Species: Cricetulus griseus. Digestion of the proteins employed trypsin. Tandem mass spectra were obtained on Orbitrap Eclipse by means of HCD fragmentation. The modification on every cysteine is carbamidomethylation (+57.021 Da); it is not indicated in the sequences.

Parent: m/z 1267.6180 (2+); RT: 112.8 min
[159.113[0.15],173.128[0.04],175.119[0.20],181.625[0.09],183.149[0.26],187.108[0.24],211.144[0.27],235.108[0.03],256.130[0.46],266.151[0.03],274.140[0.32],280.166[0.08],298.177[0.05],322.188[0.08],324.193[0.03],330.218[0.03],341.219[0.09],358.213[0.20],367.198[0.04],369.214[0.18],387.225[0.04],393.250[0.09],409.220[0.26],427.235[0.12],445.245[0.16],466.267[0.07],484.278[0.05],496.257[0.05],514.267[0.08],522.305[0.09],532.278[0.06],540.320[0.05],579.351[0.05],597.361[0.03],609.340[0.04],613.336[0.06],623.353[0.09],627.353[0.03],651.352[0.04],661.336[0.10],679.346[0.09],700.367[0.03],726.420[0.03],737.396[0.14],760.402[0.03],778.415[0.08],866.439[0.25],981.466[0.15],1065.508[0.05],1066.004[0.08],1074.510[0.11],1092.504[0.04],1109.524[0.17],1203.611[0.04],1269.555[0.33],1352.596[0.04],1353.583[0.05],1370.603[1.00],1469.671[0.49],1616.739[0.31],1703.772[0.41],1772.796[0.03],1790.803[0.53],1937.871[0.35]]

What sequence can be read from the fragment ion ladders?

The precursor at m/z 1267.6180, charge 2+, has a neutral mass of 2533.221 Da.

y ladder (C-terminus first), start = water + proton (19.018):
y1 175.119: +156.101 = R
y2 322.188: +147.069 = F
y3 409.220: +87.032 = S
y4 522.305: +113.085 = L/I
y5 623.353: +101.048 = T
y6 737.396: +114.043 = N
y7 866.439: +129.043 = E
y8 981.466: +115.027 = D
y9 1109.524: +128.058 = Q
y10 1269.555: +160.031 = C(+57.02)
y11 1370.603: +101.048 = T
y12 1469.671: +99.068 = V
y13 1616.739: +147.068 = F
y14 1703.772: +87.033 = S
y15 1790.803: +87.031 = S
y16 1937.871: +147.068 = F
Subtracting the last y ion from MH+: 596.36 = an unassigned stretch

With a proton (1.007) as the starting point, the b ladder from the N-terminus reads:
b2 187.108: +186.101 = possibly S + V
b3 274.140: +87.032 = S
b4 387.225: +113.085 = L/I
b5 484.278: +97.053 = P
b6 597.361: +113.083 = L/I

These steps get as far as {186.101}SLPLFSSFVTCQDENTLSFR, leaving the gaps open. Mass does not tell L from I, so L stands for either.

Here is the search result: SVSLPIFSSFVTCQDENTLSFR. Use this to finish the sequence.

The gap of 186.101 is SV, calculated 186.100.
Whole peptide: calculated 2533.216 Da, measured 2533.221.

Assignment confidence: 99%
Peak assignments: 1370.603 y11 | 1790.803 y15 | 1469.671 y12 | 256.130 b3-H2O | 1703.772 y14 | 1937.871 y16 | 1269.555 y10 | 274.140 b3 | 1616.739 y13 | 211.144 int(LP) | 183.149 int(LP-CO) | 409.220 y3 | 866.439 y7 | 187.108 b2 | 358.213 int(PIF) | 175.119 y1 | 369.214 b4-H2O | 1109.524 y9 | 445.245 int(PIFS) | 981.466 y8 | 159.113 a2 | 737.396 y6 | 1074.510 y18²⁺ | 679.346 int(PIFSSF) | 522.305 y4 | 623.353 y5 | 322.188 y2 | 280.166 int(SLP-H2O) | 1066.004 y18-NH3²⁺ | 466.267 b5-H2O | 532.278 int(PIFSS) | 1353.583 y11-NH3 | 1065.508 y18-H2O²⁺ | 298.177 int(SLP) | 579.351 b6-H2O | 484.278 b5 | 387.225 b4 | 1352.596 y11-H2O | 1092.504 y9-NH3 | 597.361 b6 | 1772.796 y15-H2O | 235.108 int(FS) | 726.420 b7-H2O